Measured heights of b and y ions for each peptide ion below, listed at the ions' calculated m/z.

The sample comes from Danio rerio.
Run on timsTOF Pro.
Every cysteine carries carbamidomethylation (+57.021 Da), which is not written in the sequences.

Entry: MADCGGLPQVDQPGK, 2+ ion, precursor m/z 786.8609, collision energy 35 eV
204.134	51	y2
301.187	13	y3
318.112	29	b3
429.246	46	y4
478.142	49	b4
535.164	11	b5
544.273	13	y5
592.185	35	b6
643.341	44	y6
705.269	58	b7
771.400	25	y7
868.452	100	y8
981.536	24	y9
1029.449	11	b10
1038.558	54	y10
1095.579	45	y11
1144.476	11	b11

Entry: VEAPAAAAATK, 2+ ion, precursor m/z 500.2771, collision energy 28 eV
229.118	47	b2
248.160	34	y2
300.155	60	b3
319.198	69	y3
390.235	77	y4
461.272	81	y5
532.309	54	y6
603.346	71	y7
700.399	100	y8
771.436	67	y9
900.479	16	y10

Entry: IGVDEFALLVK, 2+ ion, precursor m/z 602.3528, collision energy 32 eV
246.181	64	y2
270.181	41	b3
359.265	59	y3
385.208	62	b4
472.349	33	y4
514.251	100	b5
543.386	98	y5
690.455	66	y6
732.356	17	b7
819.497	45	y7
845.440	88	b8
934.524	80	y8
1033.593	22	y9
1090.614	16	y10

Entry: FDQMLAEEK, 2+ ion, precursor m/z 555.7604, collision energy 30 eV
263.103	22	b2
276.155	39	y2
391.161	36	b3
405.198	72	y3
476.235	95	y4
522.202	17	b4
589.319	100	y5
635.286	5	b5
706.323	8	b6
720.360	96	y6
835.365	4	b7
848.418	38	y7
963.445	74	y8

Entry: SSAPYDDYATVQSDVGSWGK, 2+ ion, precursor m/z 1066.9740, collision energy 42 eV
343.161	48	b4
390.214	63	y3
477.246	100	y4
506.225	56	b5
534.267	72	y5
621.251	69	b6
633.336	36	y6
736.278	13	b7
748.362	41	y7
835.394	52	y8
899.342	24	b8
963.453	68	y9
970.379	48	b9
1062.521	27	y10
1071.427	36	b10
1163.569	45	y11
1170.495	47	b11
1234.606	13	y12
1397.670	49	y13

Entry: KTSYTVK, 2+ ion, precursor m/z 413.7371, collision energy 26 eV
246.181	25	y2
317.182	13	b3
347.229	50	y3
480.245	22	b4
510.292	39	y4
581.293	18	b5
597.324	59	y5
680.361	19	b6
698.372	100	y6

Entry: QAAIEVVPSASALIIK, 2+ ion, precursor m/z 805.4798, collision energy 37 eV
200.103	19	b2
260.197	16	y2
271.140	61	b3
373.281	8	y3
384.224	20	b4
486.365	22	y4
513.267	19	b5
557.402	9	y5
612.335	8	b6
644.434	8	y6
711.404	19	b7
715.471	7	y7
802.503	13	y8
808.456	13	b8
895.488	9	b9
899.556	100	y9
966.525	9	b10
998.624	24	y10
1097.693	7	y11
1226.735	9	y12
1339.820	16	y13
1410.857	4	y14

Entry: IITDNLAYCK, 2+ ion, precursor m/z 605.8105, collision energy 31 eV
227.175	24	b2
307.143	100	y2
443.250	77	b4
470.207	68	y3
541.244	59	y4
557.293	49	b5
654.328	23	y5
768.371	39	y6
883.398	32	y7
984.445	48	y8
1097.530	25	y9

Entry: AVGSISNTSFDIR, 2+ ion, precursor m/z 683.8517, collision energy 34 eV
288.203	35	y2
315.166	63	b4
403.230	29	y3
428.250	100	b5
515.282	10	b6
550.298	22	y4
637.330	60	y5
738.378	94	y6
817.405	10	b9
852.421	47	y7
939.453	87	y8
964.473	22	b10
1052.537	13	y9
1196.591	36	y11

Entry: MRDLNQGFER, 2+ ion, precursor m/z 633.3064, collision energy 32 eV
288.149	35	b2
304.162	100	y2
403.176	57	b3
451.230	34	y3
508.251	26	y4
516.260	26	b4
630.303	11	b5
636.310	60	y5
750.353	26	y6
758.361	18	b6
815.383	60	b7
863.437	39	y7
962.451	26	b8
978.464	43	y8
1091.494	11	b9

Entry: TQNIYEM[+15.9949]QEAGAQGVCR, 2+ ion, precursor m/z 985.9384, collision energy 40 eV
230.114	22	b2
335.150	49	y2
344.156	100	b3
434.218	22	y3
457.241	55	b4
491.239	70	y4
619.298	24	y5
620.304	39	b5
690.335	20	y6
747.357	49	y7
749.346	29	b6
818.394	43	y8
896.382	14	b7
947.436	6	y9
1024.440	10	b8
1075.495	14	y10
1153.483	4	b9
1222.530	18	y11
1224.520	4	b10
1281.542	4	b11
1351.573	11	y12
1352.579	5	b12
1480.637	2	b13
1514.636	5	y13
1537.659	4	b14
1627.720	2	y14
1636.727	4	b15

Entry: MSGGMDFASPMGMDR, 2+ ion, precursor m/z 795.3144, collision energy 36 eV
219.080	63	b2
276.101	28	b3
290.146	41	y2
333.123	86	b4
421.186	28	y3
464.163	17	b5
478.208	54	y4
579.190	36	b6
609.248	10	y5
706.301	100	y6
726.259	34	b7
793.333	72	y7
797.296	18	b8
864.370	34	y8
884.328	9	b9
1011.439	9	y9
1126.466	8	y10
1257.506	16	y11
1314.528	17	y12

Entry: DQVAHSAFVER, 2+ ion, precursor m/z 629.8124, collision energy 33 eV
244.093	52	b2
304.162	15	y2
343.161	100	b3
403.230	25	y3
414.198	23	b4
550.298	25	y4
551.257	24	b5
621.336	83	y5
638.289	8	b6
708.367	19	y6
709.326	5	b7
845.426	22	y7
856.395	13	b8
916.464	78	y8
955.463	14	b9
1015.532	39	y9
1084.506	4	b10